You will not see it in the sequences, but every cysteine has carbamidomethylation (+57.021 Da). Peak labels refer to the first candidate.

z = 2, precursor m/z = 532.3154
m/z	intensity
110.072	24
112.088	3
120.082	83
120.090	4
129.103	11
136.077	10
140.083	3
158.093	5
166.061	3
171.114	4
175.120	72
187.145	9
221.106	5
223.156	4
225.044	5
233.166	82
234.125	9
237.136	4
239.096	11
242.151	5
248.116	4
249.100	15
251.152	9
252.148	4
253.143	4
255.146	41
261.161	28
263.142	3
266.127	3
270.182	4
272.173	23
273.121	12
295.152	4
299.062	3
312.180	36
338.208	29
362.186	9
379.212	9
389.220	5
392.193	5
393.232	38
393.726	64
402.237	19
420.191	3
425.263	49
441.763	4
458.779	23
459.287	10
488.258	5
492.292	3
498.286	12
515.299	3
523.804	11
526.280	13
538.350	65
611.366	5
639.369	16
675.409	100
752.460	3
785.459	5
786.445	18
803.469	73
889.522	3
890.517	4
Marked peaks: [(175.12, "y1"), (312.18, "y2"), (425.26, "y3"), (538.35, "y4"), (675.41, "y5"), (338.21, "y5^2"), (803.47, "y6"), (402.24, "y6^2"), (458.78, "y7^2"), (261.16, "b2"), (389.22, "b3"), (526.28, "b4"), (639.37, "b5"), (158.09, "y1-17"), (295.15, "y2-17"), (786.45, "y6-17"), (393.73, "y6-17^2"), (233.17, "a2"), (498.29, "a4"), (611.37, "a5"), (523.80, "precursor-17^2"), (223.16, "internal HL-28"), (242.15, "internal LQ"), (251.15, "internal HL"), (266.13, "internal QH"), (379.21, "internal LQH"), (492.29, "internal LQHL"), (110.07, "immonium H"), (112.09, "immonium R-17"), (120.08, "immonium F")]
Suggested sequence: FLQHLLHR (prob. 0.99)
Mods: none; Formula: C50H78N16O10; Precursor mass error: +7.1 ppm; Intensity explained: 75%; Protein: E3 ubiquitin-protein ligase RNF166 (RNF166, Q96A37); Species: Homo sapiens; Observed mass: 1062.616 Da; Residues the ladder does not order: none

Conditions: The origin of the sample is Homo sapiens. Fragmentation type: HCD.